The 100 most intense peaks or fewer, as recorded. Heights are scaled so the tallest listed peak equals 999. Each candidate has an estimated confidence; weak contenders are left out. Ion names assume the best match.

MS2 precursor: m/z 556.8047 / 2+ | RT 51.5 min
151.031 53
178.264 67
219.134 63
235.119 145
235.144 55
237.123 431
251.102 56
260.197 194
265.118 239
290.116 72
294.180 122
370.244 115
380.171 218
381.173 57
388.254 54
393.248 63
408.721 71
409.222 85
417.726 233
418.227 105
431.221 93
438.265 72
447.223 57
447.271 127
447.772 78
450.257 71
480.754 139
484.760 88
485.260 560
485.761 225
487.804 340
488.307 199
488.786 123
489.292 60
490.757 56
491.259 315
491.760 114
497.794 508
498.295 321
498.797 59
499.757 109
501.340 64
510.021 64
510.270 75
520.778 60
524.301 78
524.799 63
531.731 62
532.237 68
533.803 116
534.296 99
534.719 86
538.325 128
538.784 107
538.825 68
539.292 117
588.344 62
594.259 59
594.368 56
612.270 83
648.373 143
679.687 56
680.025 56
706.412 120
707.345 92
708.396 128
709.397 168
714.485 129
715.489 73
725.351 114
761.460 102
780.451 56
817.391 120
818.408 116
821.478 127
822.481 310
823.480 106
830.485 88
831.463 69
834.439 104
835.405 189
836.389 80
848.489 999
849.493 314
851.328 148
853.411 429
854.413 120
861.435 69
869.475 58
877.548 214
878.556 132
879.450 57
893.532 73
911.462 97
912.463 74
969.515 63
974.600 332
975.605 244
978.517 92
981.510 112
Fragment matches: 260.197 y2 +KI; 388.254 y3 +Q; 501.340 y4 +I; 648.373 y5 +M(ox); 761.460 y6 +I; 848.489 y7 +S; 265.118 b2 +TY; 612.270 b5 +SIM(ox); 725.351 b6 +I; 853.411 b7 +Q; 981.510 b8 +K; 491.259 b8^2+; 370.244 y3-H2O; 830.485 y7-H2O; 831.463 y7-NH3; 447.223 b4-H2O; 594.259 b5-H2O; 707.345 b6-H2O; 835.405 b7-H2O; 836.389 b7-NH3; 237.123 a2; 491.760 b8^2+ isotope; 849.493 y7 isotope; 854.413 b7 isotope
What it could be:
1) TYSIM(ox)IQKI | 0.99
Molecular formula: C50H85N11O15S | Error: +0.1 ppm | Bonds covered: 7 of 8 | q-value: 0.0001 | Species: Homo sapiens | Precursor neutral mass: 1111.595 Da | Residues whose order the peaks leave open: T1-Y2

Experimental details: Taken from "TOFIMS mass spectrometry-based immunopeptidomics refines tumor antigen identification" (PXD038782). The sample was sourced from Homo sapiens. Sample conditions: extract: HLA ligand immunoaffinity purification; method: Orbitrap Fusion Lumos DDA. No protease step here; the peptides were measured undigested. Frag. method: CID.